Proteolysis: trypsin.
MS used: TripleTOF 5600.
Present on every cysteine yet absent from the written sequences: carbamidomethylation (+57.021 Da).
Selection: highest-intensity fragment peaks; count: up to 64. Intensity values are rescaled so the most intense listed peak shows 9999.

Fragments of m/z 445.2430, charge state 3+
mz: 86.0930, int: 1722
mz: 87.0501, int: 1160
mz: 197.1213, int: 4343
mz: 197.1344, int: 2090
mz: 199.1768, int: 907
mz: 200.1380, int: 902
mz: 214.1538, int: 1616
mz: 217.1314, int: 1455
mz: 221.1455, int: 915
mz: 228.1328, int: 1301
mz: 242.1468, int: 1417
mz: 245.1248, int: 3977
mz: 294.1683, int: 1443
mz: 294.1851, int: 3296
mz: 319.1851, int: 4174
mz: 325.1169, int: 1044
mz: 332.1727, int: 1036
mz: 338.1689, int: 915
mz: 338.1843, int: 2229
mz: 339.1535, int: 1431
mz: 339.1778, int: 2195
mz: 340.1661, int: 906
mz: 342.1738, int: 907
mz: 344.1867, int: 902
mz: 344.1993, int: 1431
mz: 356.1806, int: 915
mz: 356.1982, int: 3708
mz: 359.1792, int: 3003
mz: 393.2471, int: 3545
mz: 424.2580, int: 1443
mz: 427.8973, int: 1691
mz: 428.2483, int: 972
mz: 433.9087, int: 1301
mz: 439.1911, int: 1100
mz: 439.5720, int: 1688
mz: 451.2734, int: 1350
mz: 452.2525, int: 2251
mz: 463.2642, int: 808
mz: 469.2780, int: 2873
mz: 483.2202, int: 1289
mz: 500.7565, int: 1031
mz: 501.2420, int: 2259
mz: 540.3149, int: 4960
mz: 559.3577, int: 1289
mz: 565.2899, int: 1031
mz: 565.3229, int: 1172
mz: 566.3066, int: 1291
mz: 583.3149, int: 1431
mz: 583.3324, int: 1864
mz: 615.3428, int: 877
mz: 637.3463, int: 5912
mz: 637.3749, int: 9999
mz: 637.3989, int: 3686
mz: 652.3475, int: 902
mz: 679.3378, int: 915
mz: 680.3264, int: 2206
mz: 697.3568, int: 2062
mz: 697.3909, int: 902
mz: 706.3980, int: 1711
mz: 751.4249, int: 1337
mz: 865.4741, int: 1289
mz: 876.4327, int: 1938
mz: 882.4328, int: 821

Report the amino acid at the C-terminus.
Lysine, symbol K.

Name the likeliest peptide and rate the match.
{"QININNPFVFK": "secure, 99%"}

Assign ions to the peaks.
| m/z | ion |
|---|---|
| 86.0930 | imm L/I |
| 200.1380 | internal-IN-28 |
| 214.1538 | a2 |
| 217.1314 | internal-PF-28 |
| 228.1328 | internal-IN |
| 242.1468 | b2 |
| 245.1248 | internal-PF |
| 294.1851 | y2 |
| 319.1851 | y5(2+) |
| 338.1843 | b3-18 |
| 342.1738 | internal-NIN |
| 356.1982 | b3 |
| 393.2471 | y3 |
| 439.5720 | prec-17(3+) |
| 451.2734 | b4-18 |
| 452.2525 | b4-17 |
| 469.2780 | b4 |
| 540.3149 | y4 |
| 583.3149 | b5 |
| 637.3749 | y5 |
| 679.3378 | b6-18 |
| 680.3264 | b6-17 |
| 697.3568 | b6 |
| 751.4249 | y6 |